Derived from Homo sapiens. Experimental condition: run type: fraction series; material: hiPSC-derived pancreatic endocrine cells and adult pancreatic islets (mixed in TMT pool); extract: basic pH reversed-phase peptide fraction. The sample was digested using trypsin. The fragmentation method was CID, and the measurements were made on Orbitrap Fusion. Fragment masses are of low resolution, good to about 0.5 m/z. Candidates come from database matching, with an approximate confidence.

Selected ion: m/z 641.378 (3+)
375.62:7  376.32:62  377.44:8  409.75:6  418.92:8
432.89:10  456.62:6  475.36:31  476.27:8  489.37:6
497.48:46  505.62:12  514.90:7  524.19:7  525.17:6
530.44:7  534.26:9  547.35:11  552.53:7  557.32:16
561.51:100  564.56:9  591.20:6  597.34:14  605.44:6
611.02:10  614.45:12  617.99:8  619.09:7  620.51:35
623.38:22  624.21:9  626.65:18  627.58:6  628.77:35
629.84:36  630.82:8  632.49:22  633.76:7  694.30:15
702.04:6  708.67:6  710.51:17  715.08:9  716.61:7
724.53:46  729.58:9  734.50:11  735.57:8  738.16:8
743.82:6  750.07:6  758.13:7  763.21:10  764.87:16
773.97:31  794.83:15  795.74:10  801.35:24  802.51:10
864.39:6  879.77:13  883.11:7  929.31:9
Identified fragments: 561.51 b8++, 376.32 y1+, 724.53 b10++, 497.48 b7++, 773.97 b11++, 475.36 y2+, 801.35 y4+, 557.32 b3+, 694.30 b4+, 802.51 y4+ 13C, 432.89 b6++, 929.31 y5+, 476.27 y2+ 13C, 377.44 y1+ 13C, 864.39 b6+
Top candidate: [TMT6plex]-LTLHGLQ[Deamidated]QYYVK[TMT6plex] (strong); alternatively [TMT6plex]-LTLHGLQQ[Deamidated]YYVK[TMT6plex] (very weak)
Neutral mass: 1921.112 Da; Order not shown by the fragments: L1-L3, G5-L6